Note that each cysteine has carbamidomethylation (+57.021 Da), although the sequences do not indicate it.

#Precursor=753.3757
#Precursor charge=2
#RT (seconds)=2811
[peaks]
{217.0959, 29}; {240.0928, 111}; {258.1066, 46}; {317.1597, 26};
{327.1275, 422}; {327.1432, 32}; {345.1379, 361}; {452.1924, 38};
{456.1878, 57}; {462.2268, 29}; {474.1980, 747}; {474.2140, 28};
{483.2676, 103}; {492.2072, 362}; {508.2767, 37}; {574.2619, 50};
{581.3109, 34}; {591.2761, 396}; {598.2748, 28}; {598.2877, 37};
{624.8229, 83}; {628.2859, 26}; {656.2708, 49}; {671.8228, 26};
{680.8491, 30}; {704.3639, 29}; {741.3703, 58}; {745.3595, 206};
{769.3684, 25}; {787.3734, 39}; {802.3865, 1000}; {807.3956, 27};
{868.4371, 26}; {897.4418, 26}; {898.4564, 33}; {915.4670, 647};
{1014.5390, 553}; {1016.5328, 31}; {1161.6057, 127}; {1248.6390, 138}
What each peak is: [(483.2676, "y4"), (598.2877, "y5 +D"), (745.3595, "y6 +F"), (802.3865, "y7 +G"), (915.4670, "y8 +I"), (1014.5390, "y9 +V"), (1161.6057, "y10 +F"), (581.3109, "y10(2+)"), (1248.6390, "y11 +S"), (624.8229, "y11(2+)"), (258.1066, "b2 +(+42.01)-SQ"), (345.1379, "b3 +S"), (492.2072, "b4 +F"), (591.2761, "b5 +V"), (704.3639, "b6 +I"), (898.4564, "y8-NH3"), (327.1275, "b3-H2O"), (474.1980, "b4-H2O"), (452.1924, "int DQAH")]
Call: (+42.01)-SQSFVIGFDQAHK [almost certain]
Modified residues: acetylation on the N-terminus
Monoisotopic mass: 1504.7310 Da
Precursor mass error: +3.9 ppm
Matched intensity: 87%
Bonds covered: 8 of 12
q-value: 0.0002
Neutral mass: 1504.737 Da
Residues whose order the peaks leave open: S1-Q2, Q10-K13

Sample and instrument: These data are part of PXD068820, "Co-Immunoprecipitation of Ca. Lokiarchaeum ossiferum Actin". Taxonomy: Candidatus Lokiarchaeum ossiferum. Conditions of this sample: material: formaldehyde-crosslinked cell lysate; treatment: anti-Lokiactin antibody pull-down; extract: immunoprecipitation, on-bead digest. Digestion of the proteins employed trypsin. Instrument = timsTOF HT.